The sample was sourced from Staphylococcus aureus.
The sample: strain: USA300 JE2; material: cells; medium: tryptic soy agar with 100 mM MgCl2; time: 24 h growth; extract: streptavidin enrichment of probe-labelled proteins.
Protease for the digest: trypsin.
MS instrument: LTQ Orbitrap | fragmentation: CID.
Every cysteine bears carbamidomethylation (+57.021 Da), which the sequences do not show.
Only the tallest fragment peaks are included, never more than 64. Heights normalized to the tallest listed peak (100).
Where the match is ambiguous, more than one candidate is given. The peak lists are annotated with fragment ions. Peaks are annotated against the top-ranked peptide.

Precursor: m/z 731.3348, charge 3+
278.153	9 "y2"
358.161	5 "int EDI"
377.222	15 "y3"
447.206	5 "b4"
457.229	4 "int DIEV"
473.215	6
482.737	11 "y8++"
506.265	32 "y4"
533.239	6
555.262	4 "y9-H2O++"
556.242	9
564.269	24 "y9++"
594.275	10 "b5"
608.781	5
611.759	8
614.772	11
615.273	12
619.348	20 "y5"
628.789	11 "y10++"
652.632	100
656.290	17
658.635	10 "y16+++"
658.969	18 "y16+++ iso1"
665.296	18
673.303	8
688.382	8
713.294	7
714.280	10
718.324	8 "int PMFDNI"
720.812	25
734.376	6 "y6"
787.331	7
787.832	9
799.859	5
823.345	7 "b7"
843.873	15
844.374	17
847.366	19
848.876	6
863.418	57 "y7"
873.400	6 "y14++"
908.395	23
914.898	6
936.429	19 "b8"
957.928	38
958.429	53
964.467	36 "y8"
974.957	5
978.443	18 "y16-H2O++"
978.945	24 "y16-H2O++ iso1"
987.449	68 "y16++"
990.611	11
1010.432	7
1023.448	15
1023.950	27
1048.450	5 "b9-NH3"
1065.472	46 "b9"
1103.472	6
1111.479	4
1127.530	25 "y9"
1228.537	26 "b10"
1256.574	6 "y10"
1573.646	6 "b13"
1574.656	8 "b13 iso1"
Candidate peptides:
1. AFPMFDNIEYTEDIEVMK	99%
Elemental formula: C99H146N20O32S2
Error: -1.3 ppm
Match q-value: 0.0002
Protein: Probable malate:quinone oxidoreductase 2 (mqo2, P65424)
Position in protein: 137-154
Organism: Staphylococcus aureus
Order not shown by the fragments: A1-F2, P3-M4, D6-N7, M17-K18